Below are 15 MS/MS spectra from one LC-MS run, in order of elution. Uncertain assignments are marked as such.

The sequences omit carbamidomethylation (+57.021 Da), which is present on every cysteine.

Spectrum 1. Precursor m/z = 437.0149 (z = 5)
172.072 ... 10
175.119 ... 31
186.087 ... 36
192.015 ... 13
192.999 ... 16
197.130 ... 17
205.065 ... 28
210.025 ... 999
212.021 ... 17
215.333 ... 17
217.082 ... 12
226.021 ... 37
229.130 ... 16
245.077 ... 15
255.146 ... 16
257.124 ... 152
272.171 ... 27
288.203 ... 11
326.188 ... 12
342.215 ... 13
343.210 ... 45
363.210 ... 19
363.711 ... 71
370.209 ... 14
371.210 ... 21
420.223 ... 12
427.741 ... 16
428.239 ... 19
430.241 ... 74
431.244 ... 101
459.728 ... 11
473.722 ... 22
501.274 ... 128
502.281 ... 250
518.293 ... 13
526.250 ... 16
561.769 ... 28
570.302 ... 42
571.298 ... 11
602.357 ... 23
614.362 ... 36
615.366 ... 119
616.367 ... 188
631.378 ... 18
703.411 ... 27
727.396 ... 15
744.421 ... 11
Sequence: LGEKHDEHIAAYGEGNERR
Match confidence: tentative
Also possible: none
Neutral mass: 2180.038 Da
Fragment matches: y1 at 175.119 | y10++ at 561.769 | b8++ at 473.722 | y9++ at 526.250
Another precursor seems to contribute: AGQIASAPR, charge 2, m/z 435.74; its peaks: b3 at 257.124 | y2 at 272.171 | y3 at 343.210 | b4 at 370.209 | y4 at 430.241 | y5 at 501.274 | y6 at 614.362

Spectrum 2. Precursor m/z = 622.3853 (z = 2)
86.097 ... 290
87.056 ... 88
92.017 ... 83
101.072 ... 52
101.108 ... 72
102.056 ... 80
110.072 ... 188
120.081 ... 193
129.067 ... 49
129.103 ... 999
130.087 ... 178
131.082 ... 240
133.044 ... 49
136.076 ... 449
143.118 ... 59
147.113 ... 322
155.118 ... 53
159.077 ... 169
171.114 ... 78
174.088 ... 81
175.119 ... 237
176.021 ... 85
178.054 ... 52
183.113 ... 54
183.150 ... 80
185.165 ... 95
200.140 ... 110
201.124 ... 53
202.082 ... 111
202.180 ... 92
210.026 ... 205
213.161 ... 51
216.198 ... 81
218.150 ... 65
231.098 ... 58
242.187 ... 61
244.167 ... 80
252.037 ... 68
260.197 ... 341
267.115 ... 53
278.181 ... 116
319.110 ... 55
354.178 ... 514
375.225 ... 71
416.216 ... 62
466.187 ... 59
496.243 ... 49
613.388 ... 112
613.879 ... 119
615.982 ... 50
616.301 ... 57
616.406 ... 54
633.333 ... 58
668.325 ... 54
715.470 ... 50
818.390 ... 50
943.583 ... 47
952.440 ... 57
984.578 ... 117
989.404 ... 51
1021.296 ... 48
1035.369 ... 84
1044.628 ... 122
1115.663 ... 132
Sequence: KATDLVLKDLK
Match confidence: confident
Also possible: none
Matched intensity: 41%
Neutral mass: 1242.756 Da
Stretches of unproven order: L7-K8
Fragment matches: y1-H2O at 129.103 | y2 at 260.197 | y1 at 147.113 | immonium L/I at 86.097 | y1-NH3 at 130.087 | y10 at 1115.663 | y9 at 1044.628 | precursor-NH3++ at 613.879 | b9 at 984.578 | precursor-H2O++ at 613.388 | b2 at 200.140 | a1 at 101.108 | y3 at 375.225 | b4 at 416.216 | y2-H2O at 242.187 | b2-NH3 at 183.113 | y5 at 616.406 | y6 at 715.470 | y8 at 943.583

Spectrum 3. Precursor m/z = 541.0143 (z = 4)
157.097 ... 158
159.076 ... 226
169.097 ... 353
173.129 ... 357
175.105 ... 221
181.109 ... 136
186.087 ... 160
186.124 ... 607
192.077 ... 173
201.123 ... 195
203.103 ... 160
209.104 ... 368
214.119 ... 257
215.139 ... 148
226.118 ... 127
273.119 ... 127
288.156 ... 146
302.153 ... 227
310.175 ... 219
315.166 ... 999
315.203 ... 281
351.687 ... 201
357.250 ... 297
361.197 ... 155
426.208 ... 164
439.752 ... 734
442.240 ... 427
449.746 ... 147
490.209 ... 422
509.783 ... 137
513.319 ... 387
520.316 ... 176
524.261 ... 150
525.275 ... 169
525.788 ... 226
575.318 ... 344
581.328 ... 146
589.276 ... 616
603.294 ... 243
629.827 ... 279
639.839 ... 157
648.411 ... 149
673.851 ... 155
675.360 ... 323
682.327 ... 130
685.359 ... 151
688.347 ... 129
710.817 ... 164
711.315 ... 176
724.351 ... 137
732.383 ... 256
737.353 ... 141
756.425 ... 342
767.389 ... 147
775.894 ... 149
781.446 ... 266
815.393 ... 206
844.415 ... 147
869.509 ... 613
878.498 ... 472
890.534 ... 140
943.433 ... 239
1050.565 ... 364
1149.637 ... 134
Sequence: RM(ox)ADVVSSDKLSSSGTYWR
Match confidence: fairly confident
Also possible: none
Matched intensity: 14%
Neutral mass: 2160.028 Da
Stretches of unproven order: R1-D4, S7-L11, G15-T16, W18-R19
Fragment matches: b5 at 589.276 | b4 at 490.209 | y8 at 943.433 | b5-CH4SO at 525.275 | b4-CH4SO at 426.208 | y2 at 361.197 | y3 at 524.261 | y13++ at 737.353 | y5 at 682.327 | b6 at 688.347
Another precursor seems to contribute: ASNAEVCEIKYPIK, charge 3, m/z 541.28; its peaks: b2 at 159.076 | b3 at 273.119 | y3 at 357.250 | y4 at 520.316 | y5 at 648.411 | y7 at 890.534 | y8 at 1050.565 | y9 at 1149.637

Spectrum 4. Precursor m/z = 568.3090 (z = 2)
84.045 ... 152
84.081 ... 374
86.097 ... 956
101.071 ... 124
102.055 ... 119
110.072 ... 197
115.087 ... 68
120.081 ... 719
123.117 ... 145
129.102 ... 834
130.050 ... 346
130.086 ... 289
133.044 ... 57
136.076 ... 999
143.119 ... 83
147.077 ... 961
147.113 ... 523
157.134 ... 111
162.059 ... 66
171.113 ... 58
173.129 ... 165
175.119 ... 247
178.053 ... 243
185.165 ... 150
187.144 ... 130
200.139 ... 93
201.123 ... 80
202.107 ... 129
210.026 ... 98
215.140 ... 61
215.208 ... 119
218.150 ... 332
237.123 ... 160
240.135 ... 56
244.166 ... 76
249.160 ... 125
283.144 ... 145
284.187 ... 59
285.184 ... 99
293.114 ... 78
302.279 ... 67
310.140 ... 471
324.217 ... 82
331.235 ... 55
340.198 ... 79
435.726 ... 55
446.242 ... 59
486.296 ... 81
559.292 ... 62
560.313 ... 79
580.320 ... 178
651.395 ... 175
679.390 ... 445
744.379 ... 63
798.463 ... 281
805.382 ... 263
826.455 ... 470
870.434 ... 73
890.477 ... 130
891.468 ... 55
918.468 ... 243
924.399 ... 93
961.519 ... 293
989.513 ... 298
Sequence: SLRDEFGLAK
Match confidence: fairly confident
Also possible: none
Matched intensity: 41%
Neutral mass: 1134.603 Da
Stretches of unproven order: S1-L2, R3-G7
Fragment matches: immonium L/I at 86.097 | y1-H2O at 129.102 | immonium F at 120.081 | y1 at 147.113 | immonium K-NH3 at 84.081 | y2 at 218.150 | b9 at 989.513 | y1-NH3 at 130.086 | b7 at 805.382 | b8 at 918.468 | a2 at 173.129 | immonium E-H2O at 84.045 | a8 at 890.477 | immonium E at 102.055 | y2-H2O at 200.139 | b2 at 201.123 | b3-NH3 at 340.198 | y3 at 331.235

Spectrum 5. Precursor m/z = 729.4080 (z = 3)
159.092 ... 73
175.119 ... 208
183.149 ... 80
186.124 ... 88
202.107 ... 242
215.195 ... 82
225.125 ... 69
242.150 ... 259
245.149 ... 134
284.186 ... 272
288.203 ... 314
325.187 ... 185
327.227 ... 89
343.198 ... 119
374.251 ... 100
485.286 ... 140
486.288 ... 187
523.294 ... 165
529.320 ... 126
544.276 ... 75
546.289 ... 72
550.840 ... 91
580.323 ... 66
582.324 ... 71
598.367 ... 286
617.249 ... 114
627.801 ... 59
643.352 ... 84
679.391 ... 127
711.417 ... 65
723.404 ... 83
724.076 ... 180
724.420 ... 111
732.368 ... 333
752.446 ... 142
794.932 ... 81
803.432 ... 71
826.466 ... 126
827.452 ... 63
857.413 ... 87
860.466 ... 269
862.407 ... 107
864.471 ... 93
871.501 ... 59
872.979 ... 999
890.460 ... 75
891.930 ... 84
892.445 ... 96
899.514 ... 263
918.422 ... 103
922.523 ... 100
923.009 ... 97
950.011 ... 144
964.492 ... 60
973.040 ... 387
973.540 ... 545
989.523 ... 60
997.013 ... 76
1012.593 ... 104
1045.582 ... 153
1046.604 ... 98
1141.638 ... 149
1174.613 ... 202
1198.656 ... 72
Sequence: RLQTVPGFIEGKKWEEIR
Match confidence: confident
Also possible: none
Matched intensity: 36%
Neutral mass: 2185.202 Da
Stretches of unproven order: R1-V5, P6-G7
Fragment matches: y5 at 732.368 | y2 at 288.203 | b5 at 598.367 | y6 at 860.466 | b8 at 899.514 | y1 at 175.119 | y9 at 1174.613 | int. LQT-H2O at 325.187 | y8++ at 523.294 | y8 at 1045.582 | b10 at 1141.638 | b16++ at 950.011 | b7 at 752.446 | int. LQT at 343.198 | b9 at 1012.593 | precursor-H2O+++ at 723.404 | y13++ at 794.932 | int. PGFIE at 544.276 | immonium W at 159.092 | b11 at 1198.656 | y4 at 546.289

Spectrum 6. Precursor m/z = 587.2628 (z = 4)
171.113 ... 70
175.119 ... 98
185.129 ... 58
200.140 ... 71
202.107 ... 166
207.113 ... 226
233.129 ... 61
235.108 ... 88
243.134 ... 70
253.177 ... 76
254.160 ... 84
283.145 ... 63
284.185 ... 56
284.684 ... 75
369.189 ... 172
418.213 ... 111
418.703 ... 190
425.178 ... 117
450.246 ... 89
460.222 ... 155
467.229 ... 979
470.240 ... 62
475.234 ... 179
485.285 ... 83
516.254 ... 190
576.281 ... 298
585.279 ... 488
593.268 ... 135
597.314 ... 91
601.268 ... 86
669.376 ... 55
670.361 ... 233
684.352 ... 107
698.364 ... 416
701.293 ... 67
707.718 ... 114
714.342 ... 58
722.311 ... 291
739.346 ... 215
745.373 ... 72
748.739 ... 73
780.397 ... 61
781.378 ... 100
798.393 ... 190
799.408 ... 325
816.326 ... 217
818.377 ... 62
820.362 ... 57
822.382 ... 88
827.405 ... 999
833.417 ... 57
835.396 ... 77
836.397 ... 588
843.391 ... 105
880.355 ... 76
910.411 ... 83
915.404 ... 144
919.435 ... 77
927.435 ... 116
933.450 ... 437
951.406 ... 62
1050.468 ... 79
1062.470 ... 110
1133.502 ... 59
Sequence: YADAYRNEMVAFVDCAHEGK
Match confidence: fairly confident
Also possible: none
Matched intensity: 9%
Neutral mass: 2345.022 Da
Stretches of unproven order: Y1-A2, D3-V10, C15-A16, H17-K20
Fragment matches: a2 at 207.113 | y7 at 816.326 | y8 at 915.404 | y9 at 1062.470 | b2 at 235.108 | y6 at 701.293 | y4 at 470.240 | y10 at 1133.502
Another precursor seems to contribute: HGETPAELENSFFQR, charge 3, m/z 587.95; its peaks: y1 at 175.119 | b4 at 425.178 | y3 at 450.246 | b6 at 593.268 | y4 at 597.314 | b7 at 722.311 | y6 at 798.393 | b8 at 835.396 | y7 at 927.435

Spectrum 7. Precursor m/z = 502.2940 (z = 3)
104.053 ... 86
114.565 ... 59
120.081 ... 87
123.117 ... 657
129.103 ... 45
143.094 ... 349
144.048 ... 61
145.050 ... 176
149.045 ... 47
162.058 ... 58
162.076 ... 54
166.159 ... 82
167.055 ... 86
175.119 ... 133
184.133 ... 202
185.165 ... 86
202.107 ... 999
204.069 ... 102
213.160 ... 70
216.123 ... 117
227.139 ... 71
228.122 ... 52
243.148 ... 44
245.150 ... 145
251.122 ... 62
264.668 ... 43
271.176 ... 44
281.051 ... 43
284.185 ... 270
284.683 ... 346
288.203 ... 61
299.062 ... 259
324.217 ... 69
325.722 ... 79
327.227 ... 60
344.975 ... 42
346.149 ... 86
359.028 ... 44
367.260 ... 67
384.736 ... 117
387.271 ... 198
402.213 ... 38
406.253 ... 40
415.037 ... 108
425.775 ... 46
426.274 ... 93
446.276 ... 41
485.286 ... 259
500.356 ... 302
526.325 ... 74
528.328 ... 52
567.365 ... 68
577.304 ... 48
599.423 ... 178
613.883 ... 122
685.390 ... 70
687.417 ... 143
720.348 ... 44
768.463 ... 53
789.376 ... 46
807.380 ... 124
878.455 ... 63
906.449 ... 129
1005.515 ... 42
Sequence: MFLRGDSVVLVLR
Match confidence: confident
Also possible: none
Matched intensity: 23%
Neutral mass: 1503.860 Da
Stretches of unproven order: L3-D6
Fragment matches: y4 at 500.356 | y3 at 387.271 | y5 at 599.423 | y12++ at 687.417 | y1 at 175.119 | b8 at 906.449 | b7 at 807.380 | y11++ at 613.883 | immonium F at 120.081 | immonium M at 104.053 | a8 at 878.455 | a2 at 251.122 | y2 at 288.203 | b7-H2O at 789.376 | y2-NH3 at 271.176 | b6 at 720.348 | b9 at 1005.515

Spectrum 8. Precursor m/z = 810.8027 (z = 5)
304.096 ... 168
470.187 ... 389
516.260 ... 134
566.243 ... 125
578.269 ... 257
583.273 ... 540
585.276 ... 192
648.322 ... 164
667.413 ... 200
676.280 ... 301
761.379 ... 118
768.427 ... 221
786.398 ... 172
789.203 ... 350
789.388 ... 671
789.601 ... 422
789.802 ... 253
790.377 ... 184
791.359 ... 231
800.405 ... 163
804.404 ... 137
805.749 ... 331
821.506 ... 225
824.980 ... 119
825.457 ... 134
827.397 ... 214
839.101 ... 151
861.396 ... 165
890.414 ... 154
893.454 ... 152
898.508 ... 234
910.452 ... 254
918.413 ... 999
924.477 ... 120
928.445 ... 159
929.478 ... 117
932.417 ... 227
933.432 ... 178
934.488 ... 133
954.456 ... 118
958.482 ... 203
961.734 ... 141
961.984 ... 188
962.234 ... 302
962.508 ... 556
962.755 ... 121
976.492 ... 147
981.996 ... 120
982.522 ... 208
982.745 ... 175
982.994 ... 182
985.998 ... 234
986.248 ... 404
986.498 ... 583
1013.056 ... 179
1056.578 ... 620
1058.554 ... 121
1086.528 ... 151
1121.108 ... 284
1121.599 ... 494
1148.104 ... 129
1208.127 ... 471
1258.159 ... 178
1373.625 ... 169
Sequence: NPEEIPFTSTGAEYVCE(me)STGAFLTEEKVQPHLKAGAK
Match confidence: fairly confident
Also possible: none
Matched intensity: 25%
Neutral mass: 4048.977 Da
Stretches of unproven order: N1-E4, P6-F7, S9-E13, Y14-V15, C16-E17, T19-A21, T24-Q29, P30-K37
Fragment matches: y20++ at 1056.578 | b5 at 583.273 | y22++ at 1208.127 | b4 at 470.187 | y22+++ at 805.749 | y16++ at 898.508 | y8 at 821.506 | y14++ at 768.427 | b7 at 827.397 | y19++ at 1013.056 | b13 at 1373.625 | b8 at 928.445 | b5-NH3 at 566.243 | y15++ at 824.980

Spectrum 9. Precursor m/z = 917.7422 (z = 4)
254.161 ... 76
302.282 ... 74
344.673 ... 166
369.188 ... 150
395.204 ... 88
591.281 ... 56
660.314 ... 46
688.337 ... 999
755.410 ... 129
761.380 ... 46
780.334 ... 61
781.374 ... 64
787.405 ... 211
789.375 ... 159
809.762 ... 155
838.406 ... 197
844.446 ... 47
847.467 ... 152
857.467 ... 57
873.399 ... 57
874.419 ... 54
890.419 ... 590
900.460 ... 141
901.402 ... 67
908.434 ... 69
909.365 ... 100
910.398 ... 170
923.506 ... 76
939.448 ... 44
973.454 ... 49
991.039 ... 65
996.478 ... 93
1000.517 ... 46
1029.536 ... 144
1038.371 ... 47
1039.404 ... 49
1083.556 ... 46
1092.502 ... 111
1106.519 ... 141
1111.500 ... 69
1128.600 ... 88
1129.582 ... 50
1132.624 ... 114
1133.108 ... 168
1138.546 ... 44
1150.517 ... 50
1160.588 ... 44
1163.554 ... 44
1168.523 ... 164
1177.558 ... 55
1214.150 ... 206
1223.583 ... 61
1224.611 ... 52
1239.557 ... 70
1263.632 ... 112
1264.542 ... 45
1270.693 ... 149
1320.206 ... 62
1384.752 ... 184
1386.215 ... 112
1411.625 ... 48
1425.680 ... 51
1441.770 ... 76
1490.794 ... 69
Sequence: VVELRKPMGLVLEEDERGNVYIVEIVPGSNASR
Match confidence: fairly confident
Also possible: none
Matched intensity: 41%
Neutral mass: 3666.940 Da
Stretches of unproven order: V1-V20, G28-R33
Fragment matches: y7 at 688.337 | y8 at 787.405 | b21++ at 1214.150 | b24++ at 1384.752 | y7++ at 344.673 | b21+++ at 809.762 | b22+++ at 847.467 | b22++ at 1270.693 | y10 at 1029.536 | b20+++ at 755.410 | b20++ at 1132.624 | y11 at 1128.600 | b24+++ at 923.506 | b26++ at 1490.794 | b23++ at 1320.206 | y6 at 591.281

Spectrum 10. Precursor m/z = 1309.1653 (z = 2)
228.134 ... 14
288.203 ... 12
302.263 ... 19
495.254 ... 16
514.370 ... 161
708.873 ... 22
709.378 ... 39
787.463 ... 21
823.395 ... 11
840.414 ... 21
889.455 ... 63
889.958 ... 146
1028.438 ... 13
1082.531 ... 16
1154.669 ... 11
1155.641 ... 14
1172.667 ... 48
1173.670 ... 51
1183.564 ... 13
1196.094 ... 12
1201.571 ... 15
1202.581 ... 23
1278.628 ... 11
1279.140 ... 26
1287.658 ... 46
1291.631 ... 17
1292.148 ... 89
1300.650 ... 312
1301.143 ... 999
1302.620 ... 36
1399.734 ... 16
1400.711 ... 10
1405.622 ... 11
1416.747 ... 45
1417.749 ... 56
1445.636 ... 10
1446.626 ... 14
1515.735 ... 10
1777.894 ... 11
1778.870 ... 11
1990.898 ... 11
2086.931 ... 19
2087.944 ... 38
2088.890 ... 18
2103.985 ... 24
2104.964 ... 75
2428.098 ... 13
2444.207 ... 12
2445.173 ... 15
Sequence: QVLNGVNDVFDEDTQRGTDLIIR
Match confidence: fairly confident
Also possible: none
Matched intensity: 38%
Neutral mass: 2616.316 Da
Stretches of unproven order: Q1-V2, L3-D8, V9-D11, E12-D13, T14-R16, G17-D19, I22-R23
Fragment matches: precursor-NH3++ at 1300.650 | y4 at 514.370 | y15++ at 889.455 | y12 13C at 1417.749 | y10 13C at 1173.670 | y10 at 1172.667 | y12 at 1416.747 | b19-NH3 13C at 2087.944 | b19 at 2103.985 | y12++ at 708.873 | b8 at 840.414 | y7 at 787.463 | b19-NH3 at 2086.931 | y12-NH3 at 1399.734 | b5-NH3 at 495.254 | b11 at 1201.571 | y10-NH3 at 1155.641 | b2 at 228.134 | b13 13C at 1446.626 | b11-H2O at 1183.564 | y2 at 288.203 | b8-NH3 at 823.395 | y15 at 1777.894 | y10-H2O at 1154.669 | b13 at 1445.636

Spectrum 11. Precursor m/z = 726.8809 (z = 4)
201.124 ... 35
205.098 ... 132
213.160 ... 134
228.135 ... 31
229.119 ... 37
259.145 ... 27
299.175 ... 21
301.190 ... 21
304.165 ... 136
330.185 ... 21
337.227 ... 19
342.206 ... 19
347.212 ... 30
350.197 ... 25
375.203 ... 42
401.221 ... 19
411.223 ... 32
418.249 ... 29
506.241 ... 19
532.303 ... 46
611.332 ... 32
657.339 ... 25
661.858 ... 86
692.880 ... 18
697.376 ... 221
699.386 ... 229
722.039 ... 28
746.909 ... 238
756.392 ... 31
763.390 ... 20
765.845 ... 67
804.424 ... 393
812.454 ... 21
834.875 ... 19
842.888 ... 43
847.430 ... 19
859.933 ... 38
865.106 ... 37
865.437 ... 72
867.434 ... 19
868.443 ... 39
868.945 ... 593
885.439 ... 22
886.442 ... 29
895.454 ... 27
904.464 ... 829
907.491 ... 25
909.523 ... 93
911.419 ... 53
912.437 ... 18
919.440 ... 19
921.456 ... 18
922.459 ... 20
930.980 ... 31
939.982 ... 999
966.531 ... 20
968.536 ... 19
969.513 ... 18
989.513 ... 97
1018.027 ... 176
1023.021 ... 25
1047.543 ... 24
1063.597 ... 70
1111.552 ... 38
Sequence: IVVPPELGYVEGCK(me)DGNPGPIPMGLGPK
Match confidence: fairly confident
Also possible: none
Matched intensity: 14%
Neutral mass: 2903.494 Da
Stretches of unproven order: I1-V2, P4-Y9, E11-N17, P22-L25, G26-K28
Fragment matches: y7 at 699.386 | b2 at 213.160 | y9 at 909.523 | y25+++ 13C at 865.437 | y11 at 1063.597 | y11++ at 532.303 | y25+++ at 865.106 | y7++ at 350.197 | y8 at 812.454 | y3 at 301.190 | y10 at 966.531 | y18++ at 919.440 | b9 at 968.536 | b17-H2O++ at 912.437 | b17++ at 921.456

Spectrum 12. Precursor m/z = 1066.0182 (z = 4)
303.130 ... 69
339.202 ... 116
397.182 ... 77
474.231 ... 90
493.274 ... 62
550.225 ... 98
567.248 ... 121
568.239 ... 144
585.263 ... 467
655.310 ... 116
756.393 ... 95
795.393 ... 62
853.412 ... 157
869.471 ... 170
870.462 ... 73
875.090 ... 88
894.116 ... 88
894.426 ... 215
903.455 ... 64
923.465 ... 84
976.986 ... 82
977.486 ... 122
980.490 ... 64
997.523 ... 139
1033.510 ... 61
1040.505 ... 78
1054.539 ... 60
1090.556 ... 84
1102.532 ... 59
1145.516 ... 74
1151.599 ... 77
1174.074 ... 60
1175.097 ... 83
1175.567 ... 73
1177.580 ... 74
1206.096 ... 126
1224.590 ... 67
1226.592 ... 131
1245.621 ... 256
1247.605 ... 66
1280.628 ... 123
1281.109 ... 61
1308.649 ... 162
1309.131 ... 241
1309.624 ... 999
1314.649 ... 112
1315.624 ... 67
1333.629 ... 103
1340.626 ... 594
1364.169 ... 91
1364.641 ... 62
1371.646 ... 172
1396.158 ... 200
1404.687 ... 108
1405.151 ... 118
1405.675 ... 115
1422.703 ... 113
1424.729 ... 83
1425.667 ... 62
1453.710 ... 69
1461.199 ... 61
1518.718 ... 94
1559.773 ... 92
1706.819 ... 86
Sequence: STNPGQPIQTTTNLQGPD(me)GCNLFVFHIPNTM(ox)TNEALFR
Match confidence: fairly confident
Also possible: none
Matched intensity: 56%
Neutral mass: 4260.044 Da
Stretches of unproven order: S1-N3, P4-Q6, P7-I8, Q15-G16, P17-C20, P28-R38
Fragment matches: y11 at 1309.624 | b13 at 1340.626 | b6 at 585.263 | y11-CH4SO at 1245.621 | y24-NH3++ at 1396.158 | b6-NH3 at 568.239 | b12 at 1226.592 | y16++ 13C at 977.486 | b6-H2O at 567.248 | y11++ at 655.310 | int. QPI at 339.202 | y12-NH3 at 1405.675 | y12 at 1422.703 | y24++ at 1404.687 | y13 at 1559.773 | y22+++ at 875.090 | y14 at 1706.819 | y18++ at 1090.556 | b9 at 923.465 | y16++ at 976.986 | int. NPGQ at 397.182 | b3 at 303.130 | b14 at 1453.710 | y15++ at 903.455 | b8 at 795.393 | int. PGQPI at 493.274 | y17++ at 1033.510 | y25++ at 1461.199

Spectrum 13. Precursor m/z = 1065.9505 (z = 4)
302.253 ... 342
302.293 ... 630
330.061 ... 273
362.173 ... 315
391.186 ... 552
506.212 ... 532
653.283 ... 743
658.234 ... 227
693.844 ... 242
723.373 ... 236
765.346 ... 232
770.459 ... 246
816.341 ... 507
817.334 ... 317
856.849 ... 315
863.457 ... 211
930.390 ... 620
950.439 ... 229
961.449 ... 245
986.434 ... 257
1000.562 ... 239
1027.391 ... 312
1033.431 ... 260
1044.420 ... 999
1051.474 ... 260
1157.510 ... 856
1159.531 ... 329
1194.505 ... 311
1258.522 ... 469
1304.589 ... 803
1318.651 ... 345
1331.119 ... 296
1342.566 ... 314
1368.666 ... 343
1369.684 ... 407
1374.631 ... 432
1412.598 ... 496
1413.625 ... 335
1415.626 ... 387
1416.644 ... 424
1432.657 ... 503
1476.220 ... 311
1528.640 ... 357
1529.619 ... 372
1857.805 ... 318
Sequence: GGMDSAAFGREDFADTTQGGEGGGGADWQQFLNNYFDDKE
Match confidence: fairly confident
Also possible: none
Matched intensity: 51%
Neutral mass: 4259.773 Da
Stretches of unproven order: G1-R10, E11-D12, F13-A14, D15-Q18, G19-Q29, D38-E40
Fragment matches: y8 at 1044.420 | y9 at 1157.510 | y10 at 1304.589 | y5 at 653.283 | y7 at 930.390 | y3 at 391.186 | y4 at 506.212 | y6 at 816.341 | y11 at 1432.657 | b14 at 1412.598 | y11-NH3 at 1415.626 | b18 at 1857.805 | b17-NH3++ at 856.849 | b28-NH3++ at 1342.566 | y8-NH3 at 1027.391 | b12 at 1194.505 | y16-H2O++ at 986.434 | b10 at 950.439

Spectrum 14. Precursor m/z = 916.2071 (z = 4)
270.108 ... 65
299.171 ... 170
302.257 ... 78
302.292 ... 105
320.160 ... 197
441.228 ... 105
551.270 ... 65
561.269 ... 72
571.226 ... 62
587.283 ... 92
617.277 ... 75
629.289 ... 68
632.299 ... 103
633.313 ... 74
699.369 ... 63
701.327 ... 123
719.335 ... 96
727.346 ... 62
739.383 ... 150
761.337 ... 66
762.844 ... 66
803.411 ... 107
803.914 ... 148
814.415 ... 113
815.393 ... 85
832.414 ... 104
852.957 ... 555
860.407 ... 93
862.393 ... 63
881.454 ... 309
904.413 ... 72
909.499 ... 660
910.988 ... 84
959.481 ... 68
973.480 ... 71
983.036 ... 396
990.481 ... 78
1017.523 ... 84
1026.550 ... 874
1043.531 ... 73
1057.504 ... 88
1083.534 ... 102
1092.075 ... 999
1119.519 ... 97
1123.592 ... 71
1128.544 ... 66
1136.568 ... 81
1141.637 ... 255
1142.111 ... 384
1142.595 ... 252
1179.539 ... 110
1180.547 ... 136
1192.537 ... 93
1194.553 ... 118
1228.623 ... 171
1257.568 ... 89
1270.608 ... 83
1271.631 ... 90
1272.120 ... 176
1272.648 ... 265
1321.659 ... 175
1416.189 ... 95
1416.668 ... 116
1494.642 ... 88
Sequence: INAFDASIGTE(me)SCVMSFIVQRPITEPGFYLER
Match confidence: fairly confident
Also possible: none
Matched intensity: 54%
Neutral mass: 3660.799 Da
Stretches of unproven order: I1-A3, F4-D5, G9-T10, E11-V14, P22-E25, P26-R32
Fragment matches: y18++ at 1092.075 | y17++ at 1026.550 | y15++ at 909.499 | y14++ at 852.957 | y16++ at 983.036 | y7 at 881.454 | y11 at 1321.659 | b3 at 299.171 | y12++ at 739.383 | y13++ 13C at 803.914 | b7-H2O at 701.327 | b8-H2O at 814.415 | y13++ at 803.411 | y7++ at 441.228 | b8 at 832.414 | b6 at 632.299 | b7 at 719.335 | b8-NH3 at 815.393 | b10 at 990.481 | b5 at 561.269 | b10-NH3 at 973.480

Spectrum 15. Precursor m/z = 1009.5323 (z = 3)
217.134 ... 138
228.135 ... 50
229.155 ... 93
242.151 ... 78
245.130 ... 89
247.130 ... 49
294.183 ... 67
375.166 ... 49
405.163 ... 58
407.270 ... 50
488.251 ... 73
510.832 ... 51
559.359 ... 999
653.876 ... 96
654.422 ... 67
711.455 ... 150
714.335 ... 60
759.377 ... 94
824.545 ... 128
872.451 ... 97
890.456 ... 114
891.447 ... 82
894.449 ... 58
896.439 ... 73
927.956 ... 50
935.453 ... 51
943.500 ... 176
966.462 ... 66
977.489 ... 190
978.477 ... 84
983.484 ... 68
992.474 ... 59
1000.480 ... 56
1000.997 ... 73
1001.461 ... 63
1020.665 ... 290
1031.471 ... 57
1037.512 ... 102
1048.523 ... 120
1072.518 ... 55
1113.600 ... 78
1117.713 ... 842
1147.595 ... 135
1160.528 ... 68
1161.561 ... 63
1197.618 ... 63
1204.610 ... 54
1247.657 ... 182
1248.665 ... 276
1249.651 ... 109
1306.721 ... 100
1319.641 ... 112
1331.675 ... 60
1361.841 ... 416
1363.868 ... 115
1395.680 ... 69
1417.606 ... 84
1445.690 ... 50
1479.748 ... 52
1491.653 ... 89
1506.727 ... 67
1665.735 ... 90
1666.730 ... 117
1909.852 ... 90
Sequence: SAFSLEDGKLVGDWCPFPPVLGPLVLGR
Match confidence: fairly confident
Also possible: none
Matched intensity: 53%
Neutral mass: 3025.575 Da
Stretches of unproven order: S1-K9, W14-C15, P16-F17, P19-V20, P23-R28
Fragment matches: y11++ at 559.359 | y11 at 1117.713 | y13 at 1361.841 | y10 at 1020.665 | y7 at 711.455 | int. PF-CO at 217.134 | b11 at 1147.595 | y8 at 824.545 | b10 at 1048.523 | b15 13C at 1666.730 | b13 at 1319.641 | b17 at 1909.852 | b15 at 1665.735 | int. PF at 245.130 | b5-H2O at 488.251 | int. PPV at 294.183 | y6 at 654.422 | b12 at 1204.610 | b9 at 935.453 | y10++ at 510.832 | b4-H2O at 375.166

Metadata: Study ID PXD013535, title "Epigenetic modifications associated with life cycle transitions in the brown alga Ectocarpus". The sample derives from Ectocarpus siliculosus. Sample conditions: strain: Ec32; material: histones from isolated nuclei; extract: acid-extracted histones, SDS-PAGE gel band, protease digest. The proteins were cleaved with trypsin. The instrument in this experiment was Q Exactive HF-X; ions were fragmented by HCD.